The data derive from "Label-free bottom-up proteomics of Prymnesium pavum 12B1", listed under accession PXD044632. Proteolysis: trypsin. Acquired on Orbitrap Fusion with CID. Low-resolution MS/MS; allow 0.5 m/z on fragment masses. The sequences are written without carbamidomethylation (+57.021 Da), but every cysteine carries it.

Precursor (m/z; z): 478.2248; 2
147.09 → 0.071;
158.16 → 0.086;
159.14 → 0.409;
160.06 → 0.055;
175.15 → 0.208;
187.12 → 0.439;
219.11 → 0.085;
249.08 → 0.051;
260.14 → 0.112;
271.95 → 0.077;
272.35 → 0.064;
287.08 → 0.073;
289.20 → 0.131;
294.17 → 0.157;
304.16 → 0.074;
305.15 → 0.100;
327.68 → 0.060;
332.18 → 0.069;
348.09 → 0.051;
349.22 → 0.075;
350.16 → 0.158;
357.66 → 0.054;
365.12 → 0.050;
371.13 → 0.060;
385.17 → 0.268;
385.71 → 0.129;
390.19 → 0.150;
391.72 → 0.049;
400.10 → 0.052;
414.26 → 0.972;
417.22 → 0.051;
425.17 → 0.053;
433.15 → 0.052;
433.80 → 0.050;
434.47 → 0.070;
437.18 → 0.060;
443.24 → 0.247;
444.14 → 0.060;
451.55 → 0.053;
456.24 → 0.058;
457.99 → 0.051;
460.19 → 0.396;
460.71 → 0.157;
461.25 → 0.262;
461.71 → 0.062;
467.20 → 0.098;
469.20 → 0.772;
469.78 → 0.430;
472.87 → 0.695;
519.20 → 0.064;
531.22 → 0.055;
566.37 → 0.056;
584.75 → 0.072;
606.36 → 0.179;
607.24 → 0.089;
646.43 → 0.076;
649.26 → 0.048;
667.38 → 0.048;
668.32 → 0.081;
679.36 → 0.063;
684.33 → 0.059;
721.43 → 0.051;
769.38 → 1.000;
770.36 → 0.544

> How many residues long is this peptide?
It contains 9 residues.

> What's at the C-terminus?
Arginine, written R.

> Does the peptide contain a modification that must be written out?
No modification to report.

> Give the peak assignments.
175.15 y1 +R, 289.20 y3 +GG, 390.19 y4 +T, 519.20 y5 +E, 260.14 y5²⁺, 606.36 y6 +S, 769.38 y7 +Y, 385.17 y7²⁺, 187.12 b2 +SV, 350.16 b3 +Y, 437.18 b4 +S, 566.37 b5 +E, 667.38 b6 +T, 158.16 y1-NH3, 332.18 b3-H2O, 649.26 b6-H2O, 159.14 a2, 469.20 precursor-H2O²⁺, 607.24 y6 isotope, 770.36 y7 isotope

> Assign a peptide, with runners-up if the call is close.
SVYSETGGR (confidence 0.99)

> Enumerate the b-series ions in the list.
b2, b3, b4, b5 and b6.